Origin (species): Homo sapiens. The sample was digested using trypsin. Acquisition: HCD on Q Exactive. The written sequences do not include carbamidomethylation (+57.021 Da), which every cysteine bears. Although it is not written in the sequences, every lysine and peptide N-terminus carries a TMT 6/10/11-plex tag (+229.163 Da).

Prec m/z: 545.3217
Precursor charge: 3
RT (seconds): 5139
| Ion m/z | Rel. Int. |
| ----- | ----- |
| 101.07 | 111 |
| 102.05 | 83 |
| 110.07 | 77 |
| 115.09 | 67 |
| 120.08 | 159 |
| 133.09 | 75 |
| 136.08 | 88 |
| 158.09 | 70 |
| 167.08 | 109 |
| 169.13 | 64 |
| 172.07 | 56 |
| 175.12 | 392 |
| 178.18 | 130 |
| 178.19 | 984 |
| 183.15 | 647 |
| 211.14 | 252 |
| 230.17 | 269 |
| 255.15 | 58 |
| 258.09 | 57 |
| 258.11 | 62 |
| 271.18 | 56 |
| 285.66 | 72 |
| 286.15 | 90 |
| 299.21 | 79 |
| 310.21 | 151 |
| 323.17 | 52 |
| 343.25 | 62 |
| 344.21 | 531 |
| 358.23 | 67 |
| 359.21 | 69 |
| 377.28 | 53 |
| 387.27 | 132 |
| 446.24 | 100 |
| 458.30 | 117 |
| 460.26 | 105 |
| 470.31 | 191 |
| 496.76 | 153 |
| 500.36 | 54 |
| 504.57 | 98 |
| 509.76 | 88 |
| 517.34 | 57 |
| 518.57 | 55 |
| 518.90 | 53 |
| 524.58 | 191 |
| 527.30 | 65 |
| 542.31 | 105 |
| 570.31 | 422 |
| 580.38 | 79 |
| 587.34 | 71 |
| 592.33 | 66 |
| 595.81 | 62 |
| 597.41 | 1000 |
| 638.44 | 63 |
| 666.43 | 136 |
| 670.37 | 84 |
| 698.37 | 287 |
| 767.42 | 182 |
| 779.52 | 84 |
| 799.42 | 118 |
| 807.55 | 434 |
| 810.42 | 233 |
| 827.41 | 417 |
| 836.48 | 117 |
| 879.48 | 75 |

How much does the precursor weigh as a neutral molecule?
1632.943 Da; that is (m/z − 1.00728) times 3.

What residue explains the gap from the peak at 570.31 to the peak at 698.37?
Spacing 128.06 -> glutamine (Q), residue mass 128.06.

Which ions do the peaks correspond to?
175.12 -> y1 +R; 387.27 -> y3 +VL; 500.36 -> y4 +I; 597.41 -> y5 +P; 299.21 -> y5++; 807.55 -> y7 +PI; 344.21 -> b1 +N; 570.31 -> b3 +PE; 698.37 -> b4 +Q; 827.41 -> b5 +E; 158.09 -> y1-NH3; 271.18 -> y2-NH3; 580.38 -> y5-NH3; 542.31 -> a3; 670.37 -> a4; 799.42 -> a5; 310.21 -> internal PIV; 101.07 -> imm(Q); 102.05 -> imm(E); 230.17 -> whole tag

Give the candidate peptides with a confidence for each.
  NPEQEPIPIVLR: 0.99

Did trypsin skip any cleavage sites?
It has none.

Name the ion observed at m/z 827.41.
The ion b5 accounts for m/z 827.41: the first 5 residues (NPEQE), charge 1+.

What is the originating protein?
Rho GTPase-activating protein 1 (ARHGAP1, Q07960), residues 253 to 264.

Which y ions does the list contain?
y1, y3, y4, y5 and y7.